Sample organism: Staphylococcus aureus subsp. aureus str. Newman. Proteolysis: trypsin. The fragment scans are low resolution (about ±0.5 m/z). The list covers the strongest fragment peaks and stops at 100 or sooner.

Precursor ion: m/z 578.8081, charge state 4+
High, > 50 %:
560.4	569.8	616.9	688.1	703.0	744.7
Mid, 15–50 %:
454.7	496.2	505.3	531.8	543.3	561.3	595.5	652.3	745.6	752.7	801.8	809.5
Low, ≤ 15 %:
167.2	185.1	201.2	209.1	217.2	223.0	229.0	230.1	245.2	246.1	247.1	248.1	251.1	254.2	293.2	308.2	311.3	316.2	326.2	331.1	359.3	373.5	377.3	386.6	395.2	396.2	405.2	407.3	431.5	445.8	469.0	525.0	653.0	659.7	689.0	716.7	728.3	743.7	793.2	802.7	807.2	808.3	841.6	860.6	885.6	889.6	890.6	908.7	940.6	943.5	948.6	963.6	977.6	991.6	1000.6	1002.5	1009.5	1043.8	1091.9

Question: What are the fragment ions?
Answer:
mz,ion
703.0,y_13++
616.9,y_11++
560.4,y_10++
652.3,y_12++
531.8,b_10-H2O++
505.3,b_9++
752.7,y_14++
496.2,b_4
454.7,b_8++
809.5,b_7
525.0,y_9++
469.0,y_13+++
445.8,b_8-H2O++
405.2,b_7++

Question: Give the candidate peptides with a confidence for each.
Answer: ER(+10)LSPSEVTAIADALGQLR(+10)HE, 99%

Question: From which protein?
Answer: Uncharacterized protein (NWMN_1818, A0A0H3KDS2), residues 46 to 66.

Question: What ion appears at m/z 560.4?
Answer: The ion y_10++ accounts for m/z 560.4: the last 10 residues (ADALGQLRHE), charge 2+.

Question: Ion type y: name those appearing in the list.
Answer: y9, y10, y11, y12, y13 and y14.